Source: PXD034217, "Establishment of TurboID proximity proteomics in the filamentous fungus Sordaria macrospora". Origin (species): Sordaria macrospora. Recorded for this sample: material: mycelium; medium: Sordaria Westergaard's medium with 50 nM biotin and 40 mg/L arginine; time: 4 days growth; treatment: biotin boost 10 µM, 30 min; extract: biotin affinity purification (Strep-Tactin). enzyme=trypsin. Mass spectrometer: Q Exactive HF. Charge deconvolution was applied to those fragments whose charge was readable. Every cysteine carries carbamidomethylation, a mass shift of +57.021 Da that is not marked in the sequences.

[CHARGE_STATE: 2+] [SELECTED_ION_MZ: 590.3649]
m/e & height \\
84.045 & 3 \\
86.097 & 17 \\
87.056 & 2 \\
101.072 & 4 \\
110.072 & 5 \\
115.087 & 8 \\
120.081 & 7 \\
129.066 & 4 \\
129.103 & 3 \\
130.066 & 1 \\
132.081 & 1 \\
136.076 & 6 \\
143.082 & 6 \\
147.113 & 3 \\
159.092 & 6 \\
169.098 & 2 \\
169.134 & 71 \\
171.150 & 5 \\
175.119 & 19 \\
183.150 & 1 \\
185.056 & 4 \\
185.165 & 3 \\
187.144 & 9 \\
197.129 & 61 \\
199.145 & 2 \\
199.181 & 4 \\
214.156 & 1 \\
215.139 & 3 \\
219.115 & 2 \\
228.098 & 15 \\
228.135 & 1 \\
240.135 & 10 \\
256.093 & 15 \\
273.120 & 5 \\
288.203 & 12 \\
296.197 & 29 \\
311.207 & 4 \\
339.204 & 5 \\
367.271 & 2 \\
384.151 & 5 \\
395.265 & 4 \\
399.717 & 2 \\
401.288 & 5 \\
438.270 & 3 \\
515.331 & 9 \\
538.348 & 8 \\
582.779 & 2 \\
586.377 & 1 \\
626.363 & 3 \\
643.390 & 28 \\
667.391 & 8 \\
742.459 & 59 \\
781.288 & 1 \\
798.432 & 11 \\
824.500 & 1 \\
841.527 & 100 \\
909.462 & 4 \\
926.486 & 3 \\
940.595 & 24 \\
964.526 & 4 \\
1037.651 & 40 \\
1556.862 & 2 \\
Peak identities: {"175.119": "y1 +R", "288.203": "y2 +I", "401.288": "y3 +I", "515.331": "y4 +N", "643.390": "y5 +Q", "742.459": "y6 +V", "841.527": "y7 +V", "940.595": "y8 +V", "1037.651": "y9 +P", "143.082": "b2 +AA", "240.135": "b3 +P", "339.204": "b4 +V", "438.270": "b5 +V", "626.363": "y5-NH3", "824.500": "y7-NH3", "115.087": "a2", "311.207": "a4", "169.098": "internal AP", "169.134": "internal PV-CO", "171.150": "internal VV-CO", "197.129": "internal PV", "199.145": "internal VV", "228.135": "internal VQ", "296.197": "internal PVV", "395.265": "internal PVVV", "84.045": "imm. Q-NH3", "86.097": "imm. L/I", "87.056": "imm. N", "101.072": "imm. Q"}
Best candidate: AAPVVVQNIIR
Certainty: 99%
Alternative assignments: none
PTMs: none
Chemical formula: C53H94N16O14
Precursor mass error: +1.4 ppm
Explained intensity: 78%
Measured neutral mass: 1178.715 Da
Residues whose order the peaks leave open: none